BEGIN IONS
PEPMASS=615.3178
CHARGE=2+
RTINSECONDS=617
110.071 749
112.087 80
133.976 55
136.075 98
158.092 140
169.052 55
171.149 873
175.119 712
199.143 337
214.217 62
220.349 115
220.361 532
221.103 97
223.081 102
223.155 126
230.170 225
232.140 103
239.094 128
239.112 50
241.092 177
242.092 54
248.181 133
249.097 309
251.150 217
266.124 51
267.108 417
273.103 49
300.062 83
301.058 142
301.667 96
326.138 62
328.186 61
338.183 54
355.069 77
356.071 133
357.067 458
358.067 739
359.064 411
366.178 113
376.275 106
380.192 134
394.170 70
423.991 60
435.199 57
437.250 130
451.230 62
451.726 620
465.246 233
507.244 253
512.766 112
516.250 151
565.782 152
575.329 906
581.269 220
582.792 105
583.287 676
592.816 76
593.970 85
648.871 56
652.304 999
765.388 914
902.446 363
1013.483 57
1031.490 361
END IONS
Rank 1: VVEHLAENYR
How sure: 99%
Other possibilities: nothing close
Mods: none
Chemical formula: C54H84N16O17
Precursor mass error: +0.8 ppm
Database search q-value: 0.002
From protein: Threonine synthase (thrC, A0A6P1ZHD2)
Position in protein: 206-215
Organism: Oceanidesulfovibrio marinus
Annotated peaks: y1 (175.12) | y2 (338.18) | y4 (581.27) | y5 (652.30) | y6 (765.39) | y7 (902.45) | y7^2+ (451.73) | y8 (1031.49) | y8^2+ (516.25) | y9^2+ (565.78) | b2 (199.14) | b3 (328.19) | b4 (465.25) | y1-NH3 (158.09) | y3-NH3 (435.20) | y8-H2O (1013.48) | y8-H2O^2+ (507.24) | a2 (171.15) | a4 (437.25) | HL-CO internal (223.16) | EH-CO internal (239.11) | EH-H2O internal (249.10) | HL internal (251.15) | EH internal (267.11) | VEH internal (366.18) | EHL internal (380.19) | EHLA internal (451.23) | imm(H) (110.07) | imm(R-NH3) (112.09) | imm(Y) (136.08)

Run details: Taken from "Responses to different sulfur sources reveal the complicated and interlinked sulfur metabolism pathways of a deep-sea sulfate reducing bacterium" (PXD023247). Sample origin: Oceanidesulfovibrio marinus. Sample conditions: run type: fraction series; strain: CS1; material: cells. Enzyme used for proteolysis: trypsin. Mass spectrometer: Q Exactive Plus. Fragmentation method: HCD.